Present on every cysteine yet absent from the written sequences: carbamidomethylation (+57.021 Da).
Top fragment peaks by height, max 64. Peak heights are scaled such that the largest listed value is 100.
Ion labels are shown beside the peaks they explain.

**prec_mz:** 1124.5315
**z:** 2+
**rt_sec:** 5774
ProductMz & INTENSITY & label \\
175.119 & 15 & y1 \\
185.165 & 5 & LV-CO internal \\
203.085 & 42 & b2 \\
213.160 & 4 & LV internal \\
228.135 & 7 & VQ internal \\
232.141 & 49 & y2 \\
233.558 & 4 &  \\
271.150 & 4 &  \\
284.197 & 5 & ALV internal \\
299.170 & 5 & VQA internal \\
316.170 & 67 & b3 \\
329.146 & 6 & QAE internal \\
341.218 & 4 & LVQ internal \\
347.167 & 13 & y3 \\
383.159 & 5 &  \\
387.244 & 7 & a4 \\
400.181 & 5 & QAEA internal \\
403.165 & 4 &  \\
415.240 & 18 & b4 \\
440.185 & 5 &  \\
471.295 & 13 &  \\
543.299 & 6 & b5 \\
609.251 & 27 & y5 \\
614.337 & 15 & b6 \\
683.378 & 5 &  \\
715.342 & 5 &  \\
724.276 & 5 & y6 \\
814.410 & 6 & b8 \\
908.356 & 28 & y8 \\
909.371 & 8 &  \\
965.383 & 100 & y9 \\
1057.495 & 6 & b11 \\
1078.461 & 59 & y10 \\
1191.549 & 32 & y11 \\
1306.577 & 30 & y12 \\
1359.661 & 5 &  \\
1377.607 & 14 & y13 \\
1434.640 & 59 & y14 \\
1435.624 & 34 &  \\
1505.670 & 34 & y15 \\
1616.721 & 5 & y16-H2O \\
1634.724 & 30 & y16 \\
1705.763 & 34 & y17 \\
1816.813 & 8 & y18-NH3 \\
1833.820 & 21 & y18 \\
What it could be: {"MALVQAEAGADILGPSDMMDGR": "good, 90%"}
Modifications: none
Monoisotopic mass: 2247.0334 Da
Matched intensity: 89%
Bonds covered: 18 of 21
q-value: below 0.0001
Protein match: Delta-aminolevulinic acid dehydratase (Pden_3809, A1B8N1)
Residues: 133-154
Residues the ladder does not order: M1-A2, P15-S16

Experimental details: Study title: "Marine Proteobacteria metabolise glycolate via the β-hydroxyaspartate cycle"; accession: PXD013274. The sample was sourced from Paracoccus denitrificans PD1222. The sample: strain: PD1222; material: cells; time: mid-exponential phase; extract: SDS lysate, tryptic peptides (SP3). The enzyme used for digestion was trypsin. Measurements were performed with Q Exactive as the instrument.